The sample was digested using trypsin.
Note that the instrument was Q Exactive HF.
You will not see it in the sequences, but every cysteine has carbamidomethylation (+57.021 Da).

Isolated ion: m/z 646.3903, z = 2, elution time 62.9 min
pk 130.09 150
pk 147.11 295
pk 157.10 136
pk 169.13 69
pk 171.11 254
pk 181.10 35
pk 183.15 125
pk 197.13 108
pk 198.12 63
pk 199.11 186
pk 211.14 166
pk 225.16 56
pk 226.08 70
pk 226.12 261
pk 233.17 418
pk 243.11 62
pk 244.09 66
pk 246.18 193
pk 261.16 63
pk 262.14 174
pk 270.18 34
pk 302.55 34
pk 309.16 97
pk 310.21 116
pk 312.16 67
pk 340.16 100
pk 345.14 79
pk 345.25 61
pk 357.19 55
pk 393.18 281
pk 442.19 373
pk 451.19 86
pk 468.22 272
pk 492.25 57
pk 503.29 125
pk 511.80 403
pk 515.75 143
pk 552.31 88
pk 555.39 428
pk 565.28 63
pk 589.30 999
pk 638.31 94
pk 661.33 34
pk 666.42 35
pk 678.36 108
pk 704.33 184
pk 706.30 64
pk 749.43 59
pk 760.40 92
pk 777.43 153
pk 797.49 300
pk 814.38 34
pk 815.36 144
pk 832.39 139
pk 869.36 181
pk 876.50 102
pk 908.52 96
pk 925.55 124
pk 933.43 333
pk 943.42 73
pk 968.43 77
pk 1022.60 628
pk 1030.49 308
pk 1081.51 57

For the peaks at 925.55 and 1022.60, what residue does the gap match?
The interval measures 97.05 and matches proline (P), residue mass 97.05.

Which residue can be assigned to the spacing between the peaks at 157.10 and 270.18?
The residue matching the gap of 113.08 is leucine or isoleucine (L/I), residue mass 113.08.

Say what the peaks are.
y1 +K: 147.11
y2 +V: 246.18
y3 +V: 345.25
y5 +PL: 555.39
y7 +NQ: 797.49
y8 +Q: 925.55
y9 +P: 1022.60
y9++: 511.80
b2 +GV: 157.10
b3 +L: 270.18
y1-NH3: 130.09
y6-NH3: 666.42
y8-NH3: 908.52
y9-NH3++: 503.29
VLP internal: 310.21
PQN internal: 340.16
PQNQ internal: 468.22
PQNQP internal: 565.28
PQNQPL internal: 678.36

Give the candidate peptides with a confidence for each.
GVLPQNQPLVVK
Confidence in the match: 99%
Close rivals: none
Likely also present: LFPTQDPVMDK, charge 2, m/z 645.82; its peaks: b2 261.16, y2 262.14, y3 393.18, y4 492.25, y5 589.30, y6 704.33, y7 832.39, y8 933.43, y9 1030.49